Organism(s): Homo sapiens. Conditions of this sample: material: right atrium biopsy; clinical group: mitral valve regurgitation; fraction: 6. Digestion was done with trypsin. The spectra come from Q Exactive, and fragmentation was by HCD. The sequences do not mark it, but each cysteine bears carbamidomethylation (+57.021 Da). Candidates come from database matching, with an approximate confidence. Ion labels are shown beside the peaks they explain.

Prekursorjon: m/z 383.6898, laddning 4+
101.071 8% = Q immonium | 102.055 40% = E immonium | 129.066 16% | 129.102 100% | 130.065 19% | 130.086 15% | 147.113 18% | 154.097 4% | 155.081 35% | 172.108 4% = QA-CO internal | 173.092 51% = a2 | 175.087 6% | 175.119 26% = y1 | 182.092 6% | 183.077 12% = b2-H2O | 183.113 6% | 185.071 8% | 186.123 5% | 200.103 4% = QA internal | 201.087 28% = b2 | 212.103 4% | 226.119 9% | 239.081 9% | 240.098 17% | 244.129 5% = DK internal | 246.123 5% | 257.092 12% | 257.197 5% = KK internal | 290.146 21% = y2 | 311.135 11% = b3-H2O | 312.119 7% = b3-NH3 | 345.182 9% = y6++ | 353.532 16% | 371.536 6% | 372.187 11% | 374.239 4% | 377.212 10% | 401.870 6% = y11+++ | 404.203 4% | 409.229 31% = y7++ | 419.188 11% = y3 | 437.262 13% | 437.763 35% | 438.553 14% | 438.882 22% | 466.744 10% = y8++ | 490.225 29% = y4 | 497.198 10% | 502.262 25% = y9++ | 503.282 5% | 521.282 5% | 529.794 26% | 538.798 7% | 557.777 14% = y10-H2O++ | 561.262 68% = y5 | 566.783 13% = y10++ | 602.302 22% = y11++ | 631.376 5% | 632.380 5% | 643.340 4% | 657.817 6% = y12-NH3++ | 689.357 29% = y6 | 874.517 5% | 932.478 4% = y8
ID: AEQAEADKKAAEDR
How sure: very high, 99%
Mods: none
Theoretical neutral mass: 1530.7274 Da
Precursor error: +1.7 ppm
Intensity explained: 50%
Backbone bonds with an ion: 12 of 13
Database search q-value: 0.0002
Protein: Tropomyosin alpha-1 chain (TPM1, P09493)
Taxon: Homo sapiens
Order taken from the database: A1-E2